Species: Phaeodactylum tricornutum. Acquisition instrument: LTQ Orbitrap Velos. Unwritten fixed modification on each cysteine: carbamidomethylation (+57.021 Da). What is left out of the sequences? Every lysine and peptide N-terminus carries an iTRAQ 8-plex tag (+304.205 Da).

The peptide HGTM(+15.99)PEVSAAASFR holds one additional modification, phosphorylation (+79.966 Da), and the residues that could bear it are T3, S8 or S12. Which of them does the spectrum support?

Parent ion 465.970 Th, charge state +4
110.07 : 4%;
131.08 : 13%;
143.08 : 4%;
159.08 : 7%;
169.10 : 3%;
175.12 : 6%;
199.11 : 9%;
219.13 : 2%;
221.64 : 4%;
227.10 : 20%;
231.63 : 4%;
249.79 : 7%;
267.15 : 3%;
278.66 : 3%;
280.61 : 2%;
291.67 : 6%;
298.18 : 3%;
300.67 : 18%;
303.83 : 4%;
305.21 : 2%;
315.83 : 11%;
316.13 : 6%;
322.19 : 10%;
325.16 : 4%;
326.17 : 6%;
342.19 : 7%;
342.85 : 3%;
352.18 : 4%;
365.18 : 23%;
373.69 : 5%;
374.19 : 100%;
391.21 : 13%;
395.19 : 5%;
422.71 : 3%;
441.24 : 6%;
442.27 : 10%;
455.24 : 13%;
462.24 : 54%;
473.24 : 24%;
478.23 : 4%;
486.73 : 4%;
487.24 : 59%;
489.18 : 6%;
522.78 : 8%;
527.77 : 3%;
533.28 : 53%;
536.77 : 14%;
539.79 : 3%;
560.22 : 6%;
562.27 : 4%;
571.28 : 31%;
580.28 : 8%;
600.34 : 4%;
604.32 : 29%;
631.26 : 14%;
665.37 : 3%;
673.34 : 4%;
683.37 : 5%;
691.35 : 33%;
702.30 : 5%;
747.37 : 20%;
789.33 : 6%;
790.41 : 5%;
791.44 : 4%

Result: site S12, HGTM(+15.99)PEVSAAAS(+79.97)FR. Putting the modification on S12 matches y5++ at 316.13, y4+ at 560.22 and b8++ at 580.28; putting it on S8 does not. b4++ at 374.19, b6++ at 487.24 and b4+ at 747.37: consistent with S12, not with T3.

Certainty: firm, 99%
Ions assigned: H immonium 110.07, int GT-CO 131.08, int AA 143.08, int GT 159.08, y1+ 175.12, int PE-CO 199.11, b1++ 221.64, int PE 227.10, y4-H3PO4++ 231.63, y5-H3PO4++ 267.15, y4++ 280.61, b3-H2O++ 291.67, b3++ 300.67, tag ion 305.21, y5++ 316.13, y2+ 322.19, int PEV 326.17, b4-H2O++ 365.18, b4++ 374.19, y3-H3PO4+ 391.21, b5++ 422.71, b1+ 442.27, y4-H3PO4+ 462.24, b6-H2O++ 478.23, b6++ 487.24, y3+ 489.18, b7-H2O++ 527.77, y5-H3PO4+ 533.28, b7++ 536.77, y4+ 560.22, b8-H2O++ 571.28, b8++ 580.28, b3+ 600.34, y6-H3PO4+ 604.32, y5+ 631.26, b4-CH4SO+ 683.37, y7-H3PO4+ 691.35, y6+ 702.30, b4+ 747.37, y7+ 789.33, y8-H3PO4+ 790.41